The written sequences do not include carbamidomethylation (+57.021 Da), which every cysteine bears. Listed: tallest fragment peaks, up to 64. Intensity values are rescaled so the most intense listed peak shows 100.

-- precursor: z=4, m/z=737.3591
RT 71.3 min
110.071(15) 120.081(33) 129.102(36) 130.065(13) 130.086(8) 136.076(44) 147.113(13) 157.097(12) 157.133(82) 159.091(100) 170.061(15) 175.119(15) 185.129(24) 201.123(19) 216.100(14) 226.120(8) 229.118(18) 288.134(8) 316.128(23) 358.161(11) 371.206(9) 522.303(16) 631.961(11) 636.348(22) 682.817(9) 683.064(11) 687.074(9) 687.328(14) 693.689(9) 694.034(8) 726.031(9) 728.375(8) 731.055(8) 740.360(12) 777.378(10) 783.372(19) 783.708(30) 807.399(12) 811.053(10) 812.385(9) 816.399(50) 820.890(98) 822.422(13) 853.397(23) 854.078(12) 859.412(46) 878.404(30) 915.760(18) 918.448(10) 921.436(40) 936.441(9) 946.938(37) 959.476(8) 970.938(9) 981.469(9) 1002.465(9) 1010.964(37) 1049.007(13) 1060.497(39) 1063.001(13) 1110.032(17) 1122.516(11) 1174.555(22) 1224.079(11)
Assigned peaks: y1 at 175.12 | y4 at 522.30 | y5 at 636.35 | y6 at 822.42 | y14^2 at 820.89 | y15^2 at 878.40 | y16^2 at 946.94 | y17^2 at 1010.96 | y18^2 at 1060.50 | y19^2 at 1110.03 | y19^3 at 740.36 | y20^2 at 1174.56 | y20^3 at 783.37 | y21^2 at 1224.08 | y21^3 at 816.40 | y22^3 at 859.41 | y23^3 at 921.44 | b2 at 185.13 | b3 at 371.21 | b18^2 at 981.47 | b19^2 at 1063.00 | y14-NH3^2 at 812.39 | a2 at 157.13 | internal-SL at 201.12 | internal-EV at 229.12 | internal-WE-CO at 288.13 | internal-WE at 316.13 | internal-EVE at 358.16 | H immonium at 110.07 | F immonium at 120.08 | Y immonium at 136.08 | W immonium at 159.09 | y20^3+i at 783.71
Proposed peptides:
#1 ALWEVEVVQHDPCRGGAGYWNSLFR (confident)
Mods: only the fixed ones
Calculated monoisotopic mass: 2945.4031 Da
Error: +1.4 ppm
Intensity explained: 72%
Backbone bonds with an ion: 15 of 24
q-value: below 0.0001
Observed mass: 2945.407 Da

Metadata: Species listed for the study: Homo sapiens and Mus musculus. Sample conditions: strain: C57BL/6; material: cerebellum; genotype: Sacs knockout; extract: whole tissue lysate (8 M urea); method: Orbitrap Exploris 480. Cleaved with trypsin. Frag. method: HCD.